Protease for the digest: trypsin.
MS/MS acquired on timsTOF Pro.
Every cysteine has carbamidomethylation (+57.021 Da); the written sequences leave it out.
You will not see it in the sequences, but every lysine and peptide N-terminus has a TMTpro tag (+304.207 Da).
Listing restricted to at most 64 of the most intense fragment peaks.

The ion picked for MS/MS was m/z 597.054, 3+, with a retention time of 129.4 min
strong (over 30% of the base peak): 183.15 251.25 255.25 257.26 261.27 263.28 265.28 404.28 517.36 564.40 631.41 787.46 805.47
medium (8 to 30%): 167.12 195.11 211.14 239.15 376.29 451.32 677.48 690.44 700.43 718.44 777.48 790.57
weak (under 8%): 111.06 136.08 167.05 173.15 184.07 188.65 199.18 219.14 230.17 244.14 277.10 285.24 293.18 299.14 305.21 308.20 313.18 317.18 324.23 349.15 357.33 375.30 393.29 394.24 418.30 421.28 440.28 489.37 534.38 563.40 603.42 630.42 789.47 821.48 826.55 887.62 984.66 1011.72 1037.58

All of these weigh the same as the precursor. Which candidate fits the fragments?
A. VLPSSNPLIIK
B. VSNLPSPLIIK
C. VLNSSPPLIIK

The answer is C, VLNSSPPLIIK.

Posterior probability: 99%
Explained peaks: 404.28 b1, 805.47 b5, 564.40 y2, 631.41 b3, 787.46 b5-H2O, 517.36 b2, 677.48 y3, 718.44 b4, 451.32 y1, 700.43 b4-H2O, 777.48 a5, 376.29 a1, 790.57 y4, 690.44 a4, 305.21 cleaved tag, 887.62 y5, 984.66 y6, 489.37 a2, 603.42 a3, 308.20 int(PPL)